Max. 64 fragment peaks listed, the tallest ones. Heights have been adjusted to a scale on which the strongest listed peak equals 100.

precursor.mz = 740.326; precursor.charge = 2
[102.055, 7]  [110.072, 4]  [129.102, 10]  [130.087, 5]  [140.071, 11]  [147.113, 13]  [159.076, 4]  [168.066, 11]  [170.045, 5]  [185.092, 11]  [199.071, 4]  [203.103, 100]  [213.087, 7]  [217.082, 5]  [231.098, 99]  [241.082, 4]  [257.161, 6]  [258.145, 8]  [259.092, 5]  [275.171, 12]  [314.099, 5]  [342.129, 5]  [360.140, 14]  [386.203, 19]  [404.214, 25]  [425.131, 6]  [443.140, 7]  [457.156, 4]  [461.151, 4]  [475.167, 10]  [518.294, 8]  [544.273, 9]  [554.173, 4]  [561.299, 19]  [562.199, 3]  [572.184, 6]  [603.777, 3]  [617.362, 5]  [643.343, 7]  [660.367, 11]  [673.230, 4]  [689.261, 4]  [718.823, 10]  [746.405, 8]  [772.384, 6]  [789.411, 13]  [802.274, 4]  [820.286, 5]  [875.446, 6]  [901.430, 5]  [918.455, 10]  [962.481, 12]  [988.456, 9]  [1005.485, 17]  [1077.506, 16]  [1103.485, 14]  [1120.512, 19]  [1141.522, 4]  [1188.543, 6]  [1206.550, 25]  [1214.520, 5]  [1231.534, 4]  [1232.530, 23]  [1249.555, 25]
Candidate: TEEDSEEVR(cit)EQK
Certainty: more likely than not
Other candidates: TEEDSEEVREQ(deam)K - less likely
Protein's organism: Homo sapiens; Observed mass: 1478.637 Da
Peak assignments, assuming the first: 147.11 is y1, 275.17 is y2, 404.21 is y3, 561.30 is y4, 660.37 is y5, 789.41 is y6, 918.46 is y7, 1005.49 is y8, 1120.51 is y9, 1249.56 is y10, 231.10 is b2, 360.14 is b3, 475.17 is b4, 562.20 is b5, 820.29 is b7, 129.10 is y1-H2O, 130.09 is y1-NH3, 257.16 is y2-H2O, 258.15 is y2-NH3, 386.20 is y3-H2O, 544.27 is y4-NH3, 643.34 is y5-NH3, 772.38 is y6-NH3, 901.43 is y7-NH3, 988.46 is y8-NH3, 1103.49 is y9-NH3, 1231.53 is y10-H2O, 1232.53 is y10-NH3, 213.09 is b2-H2O, 342.13 is b3-H2O, 457.16 is b4-H2O, 673.23 is b6-H2O, 802.27 is b7-H2O, 203.10 is a2, 199.07 is int SE-H2O, 217.08 is int SE, 241.08 is int EE-H2O, 259.09 is int EE, 461.15 is int EEDS, 102.06 is imm. E

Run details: The sample is from Homo sapiens. Recorded for this sample: material: saliva; clinical group: healthy; fraction: 7. The proteins underwent trypsin digestion. The fragmentation method was HCD.